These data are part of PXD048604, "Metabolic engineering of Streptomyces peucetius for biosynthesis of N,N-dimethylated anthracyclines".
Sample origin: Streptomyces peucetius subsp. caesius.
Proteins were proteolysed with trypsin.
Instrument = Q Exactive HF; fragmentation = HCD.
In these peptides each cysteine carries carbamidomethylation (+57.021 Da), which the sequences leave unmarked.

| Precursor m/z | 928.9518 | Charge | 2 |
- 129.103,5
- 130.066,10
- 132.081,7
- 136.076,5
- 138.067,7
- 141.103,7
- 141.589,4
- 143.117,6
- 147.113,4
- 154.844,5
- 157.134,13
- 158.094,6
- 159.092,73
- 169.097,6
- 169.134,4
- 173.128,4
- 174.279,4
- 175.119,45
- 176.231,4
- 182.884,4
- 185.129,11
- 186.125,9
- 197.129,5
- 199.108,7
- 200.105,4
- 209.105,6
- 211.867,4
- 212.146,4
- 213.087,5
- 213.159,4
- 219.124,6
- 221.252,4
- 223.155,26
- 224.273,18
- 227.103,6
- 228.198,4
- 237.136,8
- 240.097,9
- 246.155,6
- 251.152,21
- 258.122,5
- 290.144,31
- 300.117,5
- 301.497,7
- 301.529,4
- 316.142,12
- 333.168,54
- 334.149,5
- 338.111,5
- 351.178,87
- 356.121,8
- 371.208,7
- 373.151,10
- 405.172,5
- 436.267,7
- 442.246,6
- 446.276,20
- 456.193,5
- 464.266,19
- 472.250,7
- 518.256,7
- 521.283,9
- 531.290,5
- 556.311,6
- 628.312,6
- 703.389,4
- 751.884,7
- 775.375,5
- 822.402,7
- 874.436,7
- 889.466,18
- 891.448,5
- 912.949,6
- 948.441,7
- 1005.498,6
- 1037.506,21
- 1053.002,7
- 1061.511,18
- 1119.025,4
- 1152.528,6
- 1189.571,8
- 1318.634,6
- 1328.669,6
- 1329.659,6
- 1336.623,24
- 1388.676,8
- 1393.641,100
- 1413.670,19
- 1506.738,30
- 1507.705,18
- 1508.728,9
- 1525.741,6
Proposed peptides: {"NVHIGPSDYVAWLDDR": "99%"}
PTMs: none
Calculated mass: 1855.8853 Da
Intensity explained: 58%
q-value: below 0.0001
Source protein: Inositol-3-phosphate synthase (OGH68_18540, A0ABY6I8E6)
Protein positions: 257-272
Precursor neutral mass: 1855.889 Da
Peak annotations:
175.119  y1
290.144  y2
405.172  y3
518.256  y4
775.375  y6
874.436  y7
1037.506  y8
1152.528  y9
1336.623  y11
1393.641  y12
1506.738  y13
822.402  y14^2
351.178  b3
464.266  b4
521.283  b5
158.094  y1-NH3
333.168  b3-H2O
334.149  b3-NH3
186.125  a2
436.267  a4
223.155  HI-CO internal
237.136  VH internal
251.152  HI internal
258.122  AW internal
300.117  PSD internal
371.208  AWL internal
136.076  Imm-Y
159.092  Imm-W